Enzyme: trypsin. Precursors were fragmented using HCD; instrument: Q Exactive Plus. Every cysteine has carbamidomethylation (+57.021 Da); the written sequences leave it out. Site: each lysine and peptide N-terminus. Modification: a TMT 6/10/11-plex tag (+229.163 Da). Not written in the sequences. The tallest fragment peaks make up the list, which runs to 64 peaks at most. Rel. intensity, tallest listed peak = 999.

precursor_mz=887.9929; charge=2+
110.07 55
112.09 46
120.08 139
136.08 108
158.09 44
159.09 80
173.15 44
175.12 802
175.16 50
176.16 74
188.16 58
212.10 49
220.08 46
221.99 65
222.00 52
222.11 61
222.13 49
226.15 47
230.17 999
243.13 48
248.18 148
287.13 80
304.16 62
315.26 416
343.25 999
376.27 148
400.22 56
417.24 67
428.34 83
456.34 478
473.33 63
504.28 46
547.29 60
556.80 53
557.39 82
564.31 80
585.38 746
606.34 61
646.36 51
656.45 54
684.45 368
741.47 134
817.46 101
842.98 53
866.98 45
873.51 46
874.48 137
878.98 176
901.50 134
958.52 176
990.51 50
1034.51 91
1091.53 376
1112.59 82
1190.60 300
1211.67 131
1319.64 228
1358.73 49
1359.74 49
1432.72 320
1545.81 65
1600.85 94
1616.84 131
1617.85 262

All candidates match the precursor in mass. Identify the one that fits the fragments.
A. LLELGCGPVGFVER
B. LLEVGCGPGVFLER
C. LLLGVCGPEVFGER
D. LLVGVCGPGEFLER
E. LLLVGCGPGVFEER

Pick B, LLEVGCGPGVFLER. Match counts for b and y ions: 9 for A, 22 for B, 7 for C, 11 for D and 7 for E.

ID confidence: 99%
Peak annotations: 230.17 [whole tag]; 343.25 [b(1)]; 175.12 [y(1)]; 585.38 [b(3)]; 456.34 [b(2)]; 315.26 [a(1)]; 1091.53 [y(10)]; 684.45 [b(4)]; 1432.72 [y(13)]; 1190.60 [y(11)]; 1319.64 [y(12)]; 958.52 [b(7)]; 878.98 [p-H2O(2+)]; 120.08 [immonium F]; 874.48 [y(8)]; 901.50 [b(6)]; 741.47 [b(5)]; 1211.67 [b(10)]; 817.46 [y(7)]; 1600.85 [b(13)]; 1034.51 [y(9)]; 428.34 [a(2)]; 557.39 [a(3)]; 1112.59 [b(9)]; 287.13 [y(2)-NH3]; 564.31 [y(4)]; 417.24 [y(3)]; 304.16 [y(2)]; 547.29 [y(4)-NH3]; 400.22 [y(3)-NH3]; 656.45 [a(4)]; 646.36 [y(5)-NH3]; 1359.74 [b(11)+i]; 212.10 [int(GPG)]; 1358.73 [b(11)]; 243.13 [int(LE)]; 873.51 [a(6)]; 112.09 [immonium R-NH3]; 158.09 [y(1)-NH3]